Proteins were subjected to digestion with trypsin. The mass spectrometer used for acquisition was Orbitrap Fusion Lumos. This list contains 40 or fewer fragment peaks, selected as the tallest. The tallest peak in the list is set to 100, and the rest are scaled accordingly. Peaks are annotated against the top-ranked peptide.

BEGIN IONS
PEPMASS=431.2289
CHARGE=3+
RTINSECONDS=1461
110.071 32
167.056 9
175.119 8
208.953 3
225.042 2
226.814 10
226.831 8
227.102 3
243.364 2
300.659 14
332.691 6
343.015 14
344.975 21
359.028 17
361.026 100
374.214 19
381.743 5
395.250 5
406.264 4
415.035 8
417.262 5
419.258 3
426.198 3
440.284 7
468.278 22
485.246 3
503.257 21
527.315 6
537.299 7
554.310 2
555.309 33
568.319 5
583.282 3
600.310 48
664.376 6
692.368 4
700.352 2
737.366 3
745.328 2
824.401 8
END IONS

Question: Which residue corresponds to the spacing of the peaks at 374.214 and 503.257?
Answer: Observed 129.043, residue mass 129.043, matched to glutamate (E).

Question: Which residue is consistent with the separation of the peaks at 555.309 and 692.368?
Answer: For a gap of 137.059, the match is histidine (H), with residue mass 137.059.

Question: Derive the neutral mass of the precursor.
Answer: Neutral mass: 1290.665 Da; formula: (m/z − 1.00728) × 3.

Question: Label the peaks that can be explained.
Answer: 175.119 y1, 374.214 y3, 503.257 y4, 600.310 y5, 300.659 y5 2+, 737.366 y6, 824.401 y7, 468.278 b1, 555.309 b2, 692.368 b3, 485.246 y4-H2O, 583.282 y5-NH3, 537.299 b2-H2O, 440.284 a1, 527.315 a2, 664.376 a3, 227.102 int. PE, 426.198 int. PEAQ, 110.071 immonium H

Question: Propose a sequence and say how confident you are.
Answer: [+304.2071]-YSHPEAQR
Match confidence: high, 99%
Close rivals: none

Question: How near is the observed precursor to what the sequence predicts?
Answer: Expected m/z 431.2287; deviation +0.6 ppm.

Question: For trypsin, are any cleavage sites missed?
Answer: No missed sites.